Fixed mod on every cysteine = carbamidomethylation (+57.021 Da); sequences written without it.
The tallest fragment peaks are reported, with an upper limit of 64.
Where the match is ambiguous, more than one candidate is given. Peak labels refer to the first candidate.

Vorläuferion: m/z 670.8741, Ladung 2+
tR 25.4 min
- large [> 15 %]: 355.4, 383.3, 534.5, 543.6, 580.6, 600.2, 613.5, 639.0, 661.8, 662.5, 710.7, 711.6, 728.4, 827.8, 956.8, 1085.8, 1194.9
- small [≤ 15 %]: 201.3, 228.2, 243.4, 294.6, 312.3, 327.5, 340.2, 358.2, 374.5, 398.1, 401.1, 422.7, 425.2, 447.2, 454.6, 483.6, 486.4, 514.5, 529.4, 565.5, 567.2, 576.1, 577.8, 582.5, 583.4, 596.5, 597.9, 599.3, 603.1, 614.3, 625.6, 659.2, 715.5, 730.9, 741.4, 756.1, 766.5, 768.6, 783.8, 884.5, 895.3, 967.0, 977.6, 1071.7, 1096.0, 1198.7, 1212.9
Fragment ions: 374.5 y3, 514.5 b5, 534.5 y9-H2O++, 543.6 y9++, 582.5 y5-H2O, 583.4 y5-NH3, 600.2 y10++, 613.5 b6, 661.8 p-H2O++, 710.7 y6-H2O, 711.6 y6-NH3, 728.4 y6, 741.4 b7, 827.8 y7, 956.8 y8, 1085.8 y9, 1096.0 b10, 1194.9 b11, 1198.7 y10
Best hit: AAIEEVQPEKVK
Probability correct: 99%
Monoisotopic mass: 1339.7347 Da
Error: -0.8 ppm
Intensity explained: 56%
Backbone bonds with an ion: 9 of 11
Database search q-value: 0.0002
Order not shown by the fragments: P8-E9

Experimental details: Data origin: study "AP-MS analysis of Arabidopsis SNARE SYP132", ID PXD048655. organism=Arabidopsis thaliana. Experimental condition: material: plasma membrane fraction, GFP-trap co-immunoprecipitate. For digestion, trypsin was used. How were the spectra acquired? On LTQ Orbitrap Elite, using CID. Fragment tolerance: 0.5 m/z.